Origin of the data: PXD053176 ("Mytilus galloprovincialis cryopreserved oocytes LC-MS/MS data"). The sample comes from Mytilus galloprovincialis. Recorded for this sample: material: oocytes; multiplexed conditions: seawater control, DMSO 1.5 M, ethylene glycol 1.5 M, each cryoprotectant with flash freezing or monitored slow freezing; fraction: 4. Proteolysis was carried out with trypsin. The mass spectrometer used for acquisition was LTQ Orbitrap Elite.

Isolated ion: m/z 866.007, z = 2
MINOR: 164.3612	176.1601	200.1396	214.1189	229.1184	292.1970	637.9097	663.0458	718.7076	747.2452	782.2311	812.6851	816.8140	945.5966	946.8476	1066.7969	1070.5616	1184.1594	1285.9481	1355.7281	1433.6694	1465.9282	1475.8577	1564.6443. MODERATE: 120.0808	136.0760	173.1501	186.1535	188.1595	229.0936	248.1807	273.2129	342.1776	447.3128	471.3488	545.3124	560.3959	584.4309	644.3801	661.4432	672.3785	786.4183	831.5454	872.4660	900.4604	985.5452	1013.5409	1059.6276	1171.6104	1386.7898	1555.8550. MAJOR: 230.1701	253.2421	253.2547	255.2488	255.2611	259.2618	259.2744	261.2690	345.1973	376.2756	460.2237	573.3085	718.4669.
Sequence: (+229.16)-N(+0.98)DLVNNLGTIAK(+229.16)
How sure: confident
PTMs: a TMT 6/10/11-plex tag on the N-terminus, deamidation on N1 and a TMT 6/10/11-plex tag on K12
Monoisotopic mass: 1729.9980 Da
Explained intensity: 43%
Cleavages seen: 11 of 11
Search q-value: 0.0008
Observed mass: 1729.999 Da
Assigned peaks: 230.1701 intact tag, 342.1776 int NNL, 345.1973 b1+, 376.2756 y1+, 447.3128 y2+, 460.2237 b2+, 545.3124 a3+, 560.3959 y3+, 573.3085 b3+, 644.3801 a4+, 661.4432 y4+, 672.3785 b4+, 718.4669 y5+, 786.4183 b5+, 831.5454 y6+, 872.4660 a6+, 900.4604 b6+, 945.5966 y7+, 985.5452 a7+, 1013.5409 b7+, 1059.6276 y8+, 1070.5616 b8+, 1171.6104 b9+, 1355.7281 b11+, 1386.7898 y11+